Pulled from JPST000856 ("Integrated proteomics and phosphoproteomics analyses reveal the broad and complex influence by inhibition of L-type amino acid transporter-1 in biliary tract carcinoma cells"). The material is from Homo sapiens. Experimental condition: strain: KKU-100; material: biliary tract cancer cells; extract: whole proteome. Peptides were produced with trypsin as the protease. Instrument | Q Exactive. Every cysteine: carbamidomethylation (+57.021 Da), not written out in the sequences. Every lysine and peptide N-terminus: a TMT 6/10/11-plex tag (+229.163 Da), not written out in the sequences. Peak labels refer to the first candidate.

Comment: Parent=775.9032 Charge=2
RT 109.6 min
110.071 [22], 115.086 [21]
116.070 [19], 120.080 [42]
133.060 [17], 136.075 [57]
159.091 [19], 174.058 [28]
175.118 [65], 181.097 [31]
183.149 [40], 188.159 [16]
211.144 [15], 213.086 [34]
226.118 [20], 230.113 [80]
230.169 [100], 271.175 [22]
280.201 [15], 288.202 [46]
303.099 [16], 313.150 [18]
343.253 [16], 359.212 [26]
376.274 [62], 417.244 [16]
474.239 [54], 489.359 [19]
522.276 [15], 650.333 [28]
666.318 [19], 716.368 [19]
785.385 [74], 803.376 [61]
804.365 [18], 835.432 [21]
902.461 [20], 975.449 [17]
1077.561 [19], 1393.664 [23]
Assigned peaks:
  175.118 y1 +R
  288.202 y2 +I
  417.244 y3 +E
  835.432 y7
  1077.561 y9 +IQ(deam)
  359.212 b1 +E
  474.239 b2 +D
  716.368 b4 +IQ(deam)
  902.461 b6 +SV
  271.175 y2-NH3
  785.385 b5-H2O
  230.169 whole tag
Best match: EDIQ(deam)SVMTEIR
Match probability: 0.98
PTMs: deamidation on Q4
Chemical formula: C62[13C]4H112N15[15N]O24S
Error: +3.7 ppm
Intensity explained: 38%
Bonds covered: 7 of 10
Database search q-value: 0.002
Source protein: Coatomer subunit beta (COPB1, P53618)
Position in protein: 470-480
Measured neutral mass: 1549.792 Da
Residues whose order the peaks leave open: I3-Q4, S5-V6, M7-T8